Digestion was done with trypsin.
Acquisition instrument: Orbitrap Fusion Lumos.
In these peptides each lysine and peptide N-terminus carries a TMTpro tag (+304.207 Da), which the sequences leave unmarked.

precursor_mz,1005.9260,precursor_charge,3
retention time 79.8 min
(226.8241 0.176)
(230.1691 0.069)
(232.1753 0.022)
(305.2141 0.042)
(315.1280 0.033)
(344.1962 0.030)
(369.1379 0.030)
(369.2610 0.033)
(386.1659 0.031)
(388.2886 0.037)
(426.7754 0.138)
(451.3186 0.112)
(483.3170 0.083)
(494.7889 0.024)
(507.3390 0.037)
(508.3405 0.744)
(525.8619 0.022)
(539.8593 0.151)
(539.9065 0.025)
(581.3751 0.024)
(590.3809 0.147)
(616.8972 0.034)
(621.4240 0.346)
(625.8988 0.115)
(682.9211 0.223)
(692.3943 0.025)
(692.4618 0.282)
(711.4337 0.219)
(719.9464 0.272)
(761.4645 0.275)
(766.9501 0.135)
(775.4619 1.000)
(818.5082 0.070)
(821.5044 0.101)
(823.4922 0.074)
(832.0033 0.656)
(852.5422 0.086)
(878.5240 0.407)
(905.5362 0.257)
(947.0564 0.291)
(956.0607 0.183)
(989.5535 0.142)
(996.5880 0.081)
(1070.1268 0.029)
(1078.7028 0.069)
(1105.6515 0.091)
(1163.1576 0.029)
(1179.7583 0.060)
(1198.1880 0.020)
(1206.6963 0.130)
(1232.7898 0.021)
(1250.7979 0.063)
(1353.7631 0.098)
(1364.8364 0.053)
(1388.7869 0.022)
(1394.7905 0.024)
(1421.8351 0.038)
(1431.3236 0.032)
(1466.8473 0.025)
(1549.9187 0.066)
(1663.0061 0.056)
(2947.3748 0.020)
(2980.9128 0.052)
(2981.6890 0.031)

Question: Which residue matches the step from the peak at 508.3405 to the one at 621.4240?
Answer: That is a gap of 113.0835, so it matches leucine or isoleucine (L/I) (residue mass 113.0841).

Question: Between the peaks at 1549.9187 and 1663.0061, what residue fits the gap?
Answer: The gap equals 113.0874 and corresponds to leucine or isoleucine (L/I), which has a residue mass of 113.0841.

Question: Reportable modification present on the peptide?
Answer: No modifications to list.

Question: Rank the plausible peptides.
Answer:
1. KDLLTANGQIFTVQGEAIGK (confidence 0.99)

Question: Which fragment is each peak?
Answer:
451.32  y1
508.34  y2
621.42  y3
692.46  y4
821.50  y5
878.52  y6
1105.65  y8
1206.70  y9
1353.76  y10
1466.85  y11
369.26  b1++
852.54  b2
426.78  b2++
483.32  b3++
1078.70  b4
539.86  b4++
1179.76  b5
590.38  b5++
1250.80  b6
625.90  b6++
1364.84  b7
682.92  b7++
711.43  b8++
1549.92  b9
775.46  b9++
1663.01  b10
832.00  b10++
905.54  b11++
956.06  b12++
989.55  y7-NH3
494.79  y7-H2O++
581.38  b5-H2O++
1232.79  b6-H2O
616.90  b6-H2O++
766.95  b9-NH3++
823.49  b10-NH3++
947.06  b12-H2O++
996.59  b13-H2O++
315.13  internal-QGE
386.17  internal-QGEA
305.21  tag ion

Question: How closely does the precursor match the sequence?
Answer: A theoretical m/z of 1005.9268 puts the error at -0.8 ppm.